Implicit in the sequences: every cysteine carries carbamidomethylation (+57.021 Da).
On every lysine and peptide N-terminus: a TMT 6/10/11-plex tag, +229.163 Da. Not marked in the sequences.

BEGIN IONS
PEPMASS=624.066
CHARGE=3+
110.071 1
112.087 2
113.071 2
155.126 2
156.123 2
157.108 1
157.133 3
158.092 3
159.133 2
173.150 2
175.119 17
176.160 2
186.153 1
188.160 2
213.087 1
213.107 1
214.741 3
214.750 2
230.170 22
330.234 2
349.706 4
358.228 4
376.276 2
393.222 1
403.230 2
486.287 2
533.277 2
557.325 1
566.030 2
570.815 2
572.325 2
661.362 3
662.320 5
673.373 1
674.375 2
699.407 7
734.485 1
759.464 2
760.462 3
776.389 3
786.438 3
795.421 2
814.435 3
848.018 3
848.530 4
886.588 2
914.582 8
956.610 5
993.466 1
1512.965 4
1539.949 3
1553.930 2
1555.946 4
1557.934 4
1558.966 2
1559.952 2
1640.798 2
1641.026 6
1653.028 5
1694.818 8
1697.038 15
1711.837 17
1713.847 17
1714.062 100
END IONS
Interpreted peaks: 175.12 -> y1; 403.23 -> y3; 956.61 -> y6; 1512.97 -> y9; 358.23 -> b1; 486.29 -> b2; 557.33 -> b3; 914.58 -> b4; 734.49 -> b7++; 157.11 -> y1-H2O; 158.09 -> y1-NH3; 330.23 -> a1; 886.59 -> a4; 112.09 -> immonium R-NH3; 230.17 -> cleaved tag
Putative peptide: QQAKPVKVER
Confidence: 99%
Modified residues: only the fixed ones | Formula: C75[13C]12H151N20[15N]3O21 | Cleavages seen: 6 of 9 | Species: Homo sapiens

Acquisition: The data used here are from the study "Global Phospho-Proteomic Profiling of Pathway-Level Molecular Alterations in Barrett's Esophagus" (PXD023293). Sample: Homo sapiens. Cleaved with trypsin. These spectra were measured on Q Exactive HF-X. Peaks come from MaxQuant's processed lists, in which most multiply charged fragments are given as 1+.